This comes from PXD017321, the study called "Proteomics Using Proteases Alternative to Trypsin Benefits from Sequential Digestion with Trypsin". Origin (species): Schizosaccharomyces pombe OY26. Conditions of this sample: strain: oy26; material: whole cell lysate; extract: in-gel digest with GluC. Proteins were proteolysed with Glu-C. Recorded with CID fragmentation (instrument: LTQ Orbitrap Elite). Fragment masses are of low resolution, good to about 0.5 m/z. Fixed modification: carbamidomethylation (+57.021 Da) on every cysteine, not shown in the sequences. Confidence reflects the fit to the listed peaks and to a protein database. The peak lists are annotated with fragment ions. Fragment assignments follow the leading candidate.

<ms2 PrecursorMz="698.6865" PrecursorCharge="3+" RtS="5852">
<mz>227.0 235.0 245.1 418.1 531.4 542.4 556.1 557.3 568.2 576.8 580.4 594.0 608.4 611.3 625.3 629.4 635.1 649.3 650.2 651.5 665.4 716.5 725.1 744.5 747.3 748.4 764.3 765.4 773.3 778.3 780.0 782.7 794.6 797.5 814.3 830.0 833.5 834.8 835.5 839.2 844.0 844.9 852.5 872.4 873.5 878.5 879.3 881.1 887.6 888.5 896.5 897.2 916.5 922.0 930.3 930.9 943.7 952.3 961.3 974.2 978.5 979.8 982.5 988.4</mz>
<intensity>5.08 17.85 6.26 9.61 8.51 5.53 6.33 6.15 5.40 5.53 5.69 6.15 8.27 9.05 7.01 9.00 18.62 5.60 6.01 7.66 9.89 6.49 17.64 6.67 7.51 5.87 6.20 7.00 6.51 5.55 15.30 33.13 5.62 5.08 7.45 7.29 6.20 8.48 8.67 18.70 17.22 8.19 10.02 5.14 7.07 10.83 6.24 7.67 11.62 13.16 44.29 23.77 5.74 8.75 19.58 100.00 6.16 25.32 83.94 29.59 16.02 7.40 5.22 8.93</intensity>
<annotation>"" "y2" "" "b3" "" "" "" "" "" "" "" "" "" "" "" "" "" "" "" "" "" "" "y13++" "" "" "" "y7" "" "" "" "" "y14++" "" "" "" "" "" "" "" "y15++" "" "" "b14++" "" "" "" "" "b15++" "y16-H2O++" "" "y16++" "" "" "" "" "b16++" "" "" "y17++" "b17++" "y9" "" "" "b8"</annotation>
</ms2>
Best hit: (+42.01)-MEDLDTKIKTLKNMGVSE
Reliability: near certain, 99%
Error: -0.4 ppm; Intensity explained: 50%; Bonds covered: 12 of 17; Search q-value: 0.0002; Source protein: UBA domain-containing protein 6 (ucp6, Q10187); Protein positions: 1-18; Precursor neutral mass: 2093.038 Da; Residues the ladder does not order: T6-I8, T10-L11, K12-M14